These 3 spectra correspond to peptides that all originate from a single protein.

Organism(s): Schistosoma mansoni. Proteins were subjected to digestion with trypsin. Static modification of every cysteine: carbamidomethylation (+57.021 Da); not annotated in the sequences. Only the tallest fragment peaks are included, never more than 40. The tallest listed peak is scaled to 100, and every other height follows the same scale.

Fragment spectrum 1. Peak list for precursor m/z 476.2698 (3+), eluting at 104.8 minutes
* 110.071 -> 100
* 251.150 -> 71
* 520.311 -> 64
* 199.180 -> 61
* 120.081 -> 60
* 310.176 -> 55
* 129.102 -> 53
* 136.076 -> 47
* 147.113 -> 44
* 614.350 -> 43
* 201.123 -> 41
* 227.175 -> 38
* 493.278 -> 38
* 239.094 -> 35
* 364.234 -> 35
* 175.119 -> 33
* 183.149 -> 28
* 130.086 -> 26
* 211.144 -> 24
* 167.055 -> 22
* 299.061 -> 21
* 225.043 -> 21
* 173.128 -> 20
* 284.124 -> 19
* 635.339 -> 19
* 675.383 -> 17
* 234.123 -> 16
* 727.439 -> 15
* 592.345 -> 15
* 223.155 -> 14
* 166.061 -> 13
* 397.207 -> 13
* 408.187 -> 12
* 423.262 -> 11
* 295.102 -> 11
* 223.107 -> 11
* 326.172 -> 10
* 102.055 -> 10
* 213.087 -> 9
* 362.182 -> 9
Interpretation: LHLEVTVDPIYK, 99%
Marked peaks:
imm E: 102.055
imm H: 110.071
y1-H2O: 129.102
y1-NH3: 130.086
imm Y: 136.076
y1: 147.113
int VT-CO: 173.128
int PI-CO: 183.149
int VT: 201.123
int PI: 211.144
int DP: 213.087
a2: 223.155
b2: 251.150
y2: 310.176
int DPI: 326.172
b3: 364.234
y3: 423.262
b4: 493.278
y4: 520.311
b5: 592.345
y5: 635.339
b6-H2O: 675.383

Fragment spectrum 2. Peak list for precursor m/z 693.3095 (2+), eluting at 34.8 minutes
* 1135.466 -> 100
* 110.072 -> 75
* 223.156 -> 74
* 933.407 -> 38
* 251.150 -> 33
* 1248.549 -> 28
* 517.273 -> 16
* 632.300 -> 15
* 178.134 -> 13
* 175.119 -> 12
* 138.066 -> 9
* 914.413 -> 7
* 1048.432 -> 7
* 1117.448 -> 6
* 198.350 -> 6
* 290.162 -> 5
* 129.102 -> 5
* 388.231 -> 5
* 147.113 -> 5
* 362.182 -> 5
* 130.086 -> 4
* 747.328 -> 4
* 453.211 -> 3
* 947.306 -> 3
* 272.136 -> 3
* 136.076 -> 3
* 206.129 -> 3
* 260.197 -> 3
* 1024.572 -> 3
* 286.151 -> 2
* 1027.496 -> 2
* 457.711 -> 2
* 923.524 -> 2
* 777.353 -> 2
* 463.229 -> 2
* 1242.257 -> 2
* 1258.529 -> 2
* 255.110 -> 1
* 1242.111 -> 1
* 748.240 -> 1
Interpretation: HISDWDDEVNR, 99%
Marked peaks:
imm H: 110.072
y1: 175.119
a2: 223.156
b2: 251.150
y2-NH3: 272.136
y3: 388.231
b4: 453.211
y4: 517.273
y5: 632.300
y6: 747.328
y7: 933.407
y8: 1048.432
y9-H2O: 1117.448
y9: 1135.466
y10: 1248.549

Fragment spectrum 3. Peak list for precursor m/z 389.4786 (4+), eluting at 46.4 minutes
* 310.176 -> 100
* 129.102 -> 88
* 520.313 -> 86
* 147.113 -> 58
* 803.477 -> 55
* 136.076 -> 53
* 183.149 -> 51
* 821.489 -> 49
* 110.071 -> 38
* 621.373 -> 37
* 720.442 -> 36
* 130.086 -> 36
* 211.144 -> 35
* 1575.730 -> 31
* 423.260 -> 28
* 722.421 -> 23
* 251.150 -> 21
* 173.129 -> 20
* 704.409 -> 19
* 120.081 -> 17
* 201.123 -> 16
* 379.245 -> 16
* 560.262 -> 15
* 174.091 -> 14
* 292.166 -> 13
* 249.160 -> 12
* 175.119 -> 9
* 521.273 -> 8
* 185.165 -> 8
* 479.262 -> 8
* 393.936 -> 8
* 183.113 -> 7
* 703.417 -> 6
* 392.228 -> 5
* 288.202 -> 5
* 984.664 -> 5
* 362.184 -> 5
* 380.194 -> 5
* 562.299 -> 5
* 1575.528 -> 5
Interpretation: KLHLEVTVDPIYK, 99%
Marked peaks:
imm H: 110.071
y1-H2O: 129.102
y1-NH3: 130.086
imm Y: 136.076
y1: 147.113
int VT-CO: 173.129
int VT-H2O: 183.113
int PI-CO: 183.149
int VT: 201.123
int PI: 211.144
int LH: 251.150
y2-H2O: 292.166
y2: 310.176
int HLE-H2O: 362.184
b3: 379.245
int HLE: 380.194
y3: 423.260
int HLEV: 479.262
y4: 520.313
b5: 621.373
b6-NH3: 703.417
b6: 720.442
b7-H2O: 803.477
b7: 821.489

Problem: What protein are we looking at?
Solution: Putative heat shock protein (G4V8X9).

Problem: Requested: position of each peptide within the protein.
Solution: HISDWDDEVNR (65-75), KLHLEVTVDPIYK (389-401), LHLEVTVDPIYK (390-401).

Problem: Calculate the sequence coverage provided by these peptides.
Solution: 24 out of 467 residues (5%).